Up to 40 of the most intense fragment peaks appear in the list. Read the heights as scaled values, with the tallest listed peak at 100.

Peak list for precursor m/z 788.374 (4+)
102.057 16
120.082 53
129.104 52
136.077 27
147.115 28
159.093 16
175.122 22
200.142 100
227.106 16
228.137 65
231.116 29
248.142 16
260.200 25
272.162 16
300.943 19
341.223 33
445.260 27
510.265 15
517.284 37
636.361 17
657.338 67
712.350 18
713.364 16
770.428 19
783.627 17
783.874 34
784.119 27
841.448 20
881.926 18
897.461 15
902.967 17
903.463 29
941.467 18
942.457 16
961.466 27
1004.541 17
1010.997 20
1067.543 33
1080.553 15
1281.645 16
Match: QFEDWM(+15.99)NSYKPEELFNADGSLKDELK at M+1 [0.25]; or QFEDWM(+15.99)N(+0.98)SYKPEELFNADGSLKDELK [0.20]; or QFEDW(+15.99)MN(+0.98)SYKPEELFNADGSLKDELK [0.05]; or QFEDWM(+15.99)NSYKPEELFN(+0.98)ADGSLKDELK [0.05]; or another sequence or form [0.45]
Measured neutral mass: 3149.467 Da (M+1 peak)
Annotation for the first candidate:
| m/z | ion |
|---|---|
| 147.115 | y1 |
| 260.200 | y2 |
| 445.260 | y8++ |
| 1004.541 | y9 |
| 902.967 | y16++ |
| 129.104 | y1-H2O |
| 248.142 | a2 |
| 783.627 | precursor-H2O++++ |
| 783.874 | precursor-NH3++++ |
| 102.057 | E immonium |
| 120.082 | F immonium |
| 136.077 | Y immonium |
| 159.093 | W immonium |
| 784.119 | precursor-NH3++++ isotope |
| 903.463 | y16++ isotope |

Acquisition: Digested with trypsin. Tandem mass spectra were obtained on Q Exactive HF-X by means of HCD fragmentation.